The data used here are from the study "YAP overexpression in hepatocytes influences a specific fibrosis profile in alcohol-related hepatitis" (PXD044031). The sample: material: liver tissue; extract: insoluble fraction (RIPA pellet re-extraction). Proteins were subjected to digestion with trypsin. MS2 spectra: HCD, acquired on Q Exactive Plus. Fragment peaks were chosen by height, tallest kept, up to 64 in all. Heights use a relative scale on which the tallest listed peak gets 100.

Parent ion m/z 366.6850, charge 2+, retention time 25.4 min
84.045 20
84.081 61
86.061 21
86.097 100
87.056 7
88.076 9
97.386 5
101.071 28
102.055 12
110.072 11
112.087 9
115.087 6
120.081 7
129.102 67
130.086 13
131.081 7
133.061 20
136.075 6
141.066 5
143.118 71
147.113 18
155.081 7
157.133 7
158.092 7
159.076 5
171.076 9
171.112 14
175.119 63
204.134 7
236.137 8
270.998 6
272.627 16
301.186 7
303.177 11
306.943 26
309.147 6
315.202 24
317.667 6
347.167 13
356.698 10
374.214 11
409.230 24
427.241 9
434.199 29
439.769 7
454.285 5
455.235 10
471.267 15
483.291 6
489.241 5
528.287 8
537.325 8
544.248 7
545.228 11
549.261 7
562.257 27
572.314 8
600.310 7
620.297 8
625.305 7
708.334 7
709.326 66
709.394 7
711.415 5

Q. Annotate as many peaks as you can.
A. 175.119 y1; 347.167 y3; 434.199 y4; 562.257 y5; 171.112 b2; 158.092 y1-NH3; 544.248 y5-H2O; 545.228 y5-NH3; 272.627 y5-H2O 2+; 143.118 a2; 84.045 immonium Q-NH3; 86.097 immonium L/I; 101.071 immonium Q; 112.087 immonium R-NH3

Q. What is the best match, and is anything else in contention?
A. GLQSGDR, fairly confident, 90%

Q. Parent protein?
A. Amine oxidase [copper-containing] 3 (AOC3, Q16853), residues 217 to 223.

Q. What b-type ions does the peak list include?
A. b2.

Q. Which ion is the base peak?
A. It is immonium L/I at m/z 86.097: the immonium ion of leucine or isoleucine.